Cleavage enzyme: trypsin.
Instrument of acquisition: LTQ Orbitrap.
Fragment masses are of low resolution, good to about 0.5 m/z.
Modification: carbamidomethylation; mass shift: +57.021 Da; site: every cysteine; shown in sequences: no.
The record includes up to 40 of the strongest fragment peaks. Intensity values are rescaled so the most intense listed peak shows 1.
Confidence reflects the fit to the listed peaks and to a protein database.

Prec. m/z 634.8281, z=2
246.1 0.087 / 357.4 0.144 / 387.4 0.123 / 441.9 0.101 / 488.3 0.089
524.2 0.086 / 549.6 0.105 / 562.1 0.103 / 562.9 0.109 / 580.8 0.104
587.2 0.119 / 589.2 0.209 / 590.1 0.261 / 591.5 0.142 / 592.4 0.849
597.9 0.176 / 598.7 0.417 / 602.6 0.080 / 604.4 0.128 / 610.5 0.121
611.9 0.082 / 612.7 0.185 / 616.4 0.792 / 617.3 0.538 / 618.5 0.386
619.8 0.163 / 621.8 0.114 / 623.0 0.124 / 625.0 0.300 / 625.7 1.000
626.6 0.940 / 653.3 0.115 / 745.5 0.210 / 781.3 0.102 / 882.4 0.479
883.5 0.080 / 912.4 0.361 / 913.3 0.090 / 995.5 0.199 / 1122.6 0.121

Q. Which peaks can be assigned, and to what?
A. 357.4 = y3 +PIK, 488.3 = y4 +M, 616.4 = y6 +GA, 745.5 = y7 +E, 882.4 = y8 +H, 441.9 = y8²⁺, 995.5 = y9 +I, 387.4 = b3 +CLI, 653.3 = b5 +HE, 781.3 = b7 +GA, 912.4 = b8 +M, 1122.6 = b10 +PI, 246.1 = a2, 625.7 = prec-H2O²⁺, 883.5 = y8+i, 913.3 = b8+i

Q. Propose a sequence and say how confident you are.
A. CLIHEGAMPIK
Estimated confidence: confident

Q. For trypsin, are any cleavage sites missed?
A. Missed cleavages: none.

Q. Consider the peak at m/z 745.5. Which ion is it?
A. mz=745.5; ion=y7; description=the last 7 residues (EGAMPIK), charge 1+

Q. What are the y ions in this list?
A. y3, y4, y6, y7, y8 and y9.